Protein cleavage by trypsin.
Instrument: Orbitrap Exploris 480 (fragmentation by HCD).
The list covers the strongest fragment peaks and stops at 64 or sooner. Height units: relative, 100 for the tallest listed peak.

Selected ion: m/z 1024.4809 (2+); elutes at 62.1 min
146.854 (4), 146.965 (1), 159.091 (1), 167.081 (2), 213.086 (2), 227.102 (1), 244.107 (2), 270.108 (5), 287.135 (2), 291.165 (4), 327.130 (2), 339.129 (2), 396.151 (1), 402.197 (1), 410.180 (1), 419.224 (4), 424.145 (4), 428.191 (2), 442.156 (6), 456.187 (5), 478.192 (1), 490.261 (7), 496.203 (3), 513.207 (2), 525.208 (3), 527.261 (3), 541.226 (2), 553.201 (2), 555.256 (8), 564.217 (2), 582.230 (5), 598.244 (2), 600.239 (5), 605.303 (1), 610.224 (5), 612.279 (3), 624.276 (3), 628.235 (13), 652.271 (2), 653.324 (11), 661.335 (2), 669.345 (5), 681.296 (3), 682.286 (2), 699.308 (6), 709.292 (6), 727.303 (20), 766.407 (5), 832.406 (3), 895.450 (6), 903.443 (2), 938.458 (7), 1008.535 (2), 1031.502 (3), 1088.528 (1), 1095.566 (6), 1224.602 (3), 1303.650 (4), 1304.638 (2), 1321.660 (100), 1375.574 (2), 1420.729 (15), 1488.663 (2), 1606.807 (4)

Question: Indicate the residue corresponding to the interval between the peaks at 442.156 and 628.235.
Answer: The match is tryptophan (W): gap 186.079, residue mass 186.079.

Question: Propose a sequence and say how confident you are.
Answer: DGPDGWVPESIEIYAQGSK, 0.99

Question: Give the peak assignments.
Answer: imm(W) at 159.091, PD internal at 213.086, PE internal at 227.102, GW internal at 244.107, b3 at 270.108, y3 at 291.165, GPDG internal at 327.130, y4-NH3 at 402.197, y4 at 419.224, b5-H2O at 424.145, b5 at 442.156, PDGW internal at 456.187, y5 at 490.261, PDGWV internal at 555.256, a6 at 600.239, b6-H2O at 610.224, b6 at 628.235, y6 at 653.324, y12²⁺ at 661.335, PESIEI internal at 669.345, a7 at 699.308, b7-H2O at 709.292, b7 at 727.303, y7 at 766.407, y8 at 895.450, y17²⁺ at 938.458, y9 at 1008.535, y10 at 1095.566, y11 at 1224.602, y12-H2O at 1303.650, y12-NH3 at 1304.638, y12 at 1321.660, y13 at 1420.729, y14 at 1606.807

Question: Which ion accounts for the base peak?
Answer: The ion observed at m/z 1321.660 is y12. It represents the last 12 residues (PESIEIYAQGSK), charge 1+.